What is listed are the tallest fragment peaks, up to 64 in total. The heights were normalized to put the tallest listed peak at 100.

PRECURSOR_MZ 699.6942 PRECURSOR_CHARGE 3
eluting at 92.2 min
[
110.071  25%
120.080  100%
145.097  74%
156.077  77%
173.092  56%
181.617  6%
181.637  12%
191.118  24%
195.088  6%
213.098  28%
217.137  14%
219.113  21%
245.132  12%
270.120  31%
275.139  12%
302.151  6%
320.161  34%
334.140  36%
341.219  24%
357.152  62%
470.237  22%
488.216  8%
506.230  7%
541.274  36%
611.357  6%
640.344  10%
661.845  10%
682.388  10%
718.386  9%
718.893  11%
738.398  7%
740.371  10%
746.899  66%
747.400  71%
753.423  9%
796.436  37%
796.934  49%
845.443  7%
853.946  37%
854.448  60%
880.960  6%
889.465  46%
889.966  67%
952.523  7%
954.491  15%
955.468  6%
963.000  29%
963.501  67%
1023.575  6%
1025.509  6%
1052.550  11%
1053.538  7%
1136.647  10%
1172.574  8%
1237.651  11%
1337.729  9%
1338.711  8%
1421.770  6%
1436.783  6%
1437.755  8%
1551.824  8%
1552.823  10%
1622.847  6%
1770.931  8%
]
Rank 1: TAFADVGLNRPSDLVALSGGH
Certainty: 99%
Modified residues: none; Chemical formula: C91H145N27O30; Calculated mass: 2096.0651 Da; Observed mass: 2096.061 Da; Cleavage: one end was not made by the enzyme; Order not fixed by the main ion series: T1-A2, N9-D13
Peak assignments: 156.077 -> y1; 213.098 -> y2; 270.120 -> y3; 357.152 -> y4; 470.237 -> y5; 541.274 -> y6; 640.344 -> y7; 753.423 -> y8; 661.845 -> y13^2; 718.386 -> y14^2; 746.899 -> y15^2; 796.436 -> y16^2; 853.946 -> y17^2; 889.465 -> y18^2; 963.000 -> y19^2; 173.092 -> b2; 320.161 -> b3; 506.230 -> b5; 195.088 -> y2-18; 880.960 -> y18-17^2; 954.491 -> y19-17^2; 302.151 -> b3-18; 488.216 -> b5-18; 145.097 -> a2; 191.118 -> internal AF-28; 219.113 -> internal AF; 334.140 -> internal FAD; 110.071 -> immonium H; 120.080 -> immonium F; 718.893 -> y14^2 isotope; 747.400 -> y15^2 isotope; 796.934 -> y16^2 isotope; 854.448 -> y17^2 isotope; 889.966 -> y18^2 isotope

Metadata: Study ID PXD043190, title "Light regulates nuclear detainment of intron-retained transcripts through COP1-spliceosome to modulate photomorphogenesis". Taxon: Arabidopsis thaliana. Sample details: genotype: DCS3 overexpression (HA tag); treatment: immunoprecipitation bait DCS3 (HA tag). Enzyme used for proteolysis: trypsin. Instrument used: Orbitrap Fusion. Fragmentation used: HCD.